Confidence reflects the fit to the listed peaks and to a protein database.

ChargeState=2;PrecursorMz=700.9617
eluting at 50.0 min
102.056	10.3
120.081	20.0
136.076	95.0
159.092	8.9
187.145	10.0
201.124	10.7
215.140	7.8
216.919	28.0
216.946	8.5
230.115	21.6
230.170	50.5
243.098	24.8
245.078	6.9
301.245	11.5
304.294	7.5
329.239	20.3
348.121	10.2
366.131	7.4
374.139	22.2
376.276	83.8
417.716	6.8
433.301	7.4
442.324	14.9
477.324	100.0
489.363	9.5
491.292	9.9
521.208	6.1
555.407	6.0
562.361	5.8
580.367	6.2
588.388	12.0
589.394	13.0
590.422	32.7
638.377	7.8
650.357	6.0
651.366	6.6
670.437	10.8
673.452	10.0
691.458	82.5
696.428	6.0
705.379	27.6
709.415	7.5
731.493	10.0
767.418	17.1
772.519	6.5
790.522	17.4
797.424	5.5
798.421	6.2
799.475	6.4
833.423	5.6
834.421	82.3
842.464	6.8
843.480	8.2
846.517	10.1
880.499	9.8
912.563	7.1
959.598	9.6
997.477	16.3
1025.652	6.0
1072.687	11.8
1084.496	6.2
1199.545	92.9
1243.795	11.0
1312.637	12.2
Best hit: [TMT6plex]-VIIDELIK[TMT6plex] - 0.35; [TMT6plex]-VLLDEILK[TMT6plex] - 0.30; [TMT6plex]-VILDELLK[TMT6plex] - 0.30
Peak identities (first sequence):
| m/z | ion |
|---|---|
| 376.276 | y1 |
| 489.363 | y2 |
| 731.493 | y4 |
| 846.517 | y5 |
| 959.598 | y6 |
| 1072.687 | y7 |
| 329.239 | b1 |
| 442.324 | b2 |
| 555.407 | b3 |
| 670.437 | b4 |
| 799.475 | b5 |
| 912.563 | b6 |
| 1025.652 | b7 |
| 301.245 | a1 |
| 102.056 | immonium E |
| 230.170 | intact tag |

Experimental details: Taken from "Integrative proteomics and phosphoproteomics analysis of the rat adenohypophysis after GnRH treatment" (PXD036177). Origin (species): Rattus norvegicus. Conditions of this sample: material: adenohypophysis; multiplexed conditions: negative control and GnRH (gonadorelin) treated. The digest was prepared with trypsin. Recorded with HCD fragmentation (instrument: Q Exactive HF).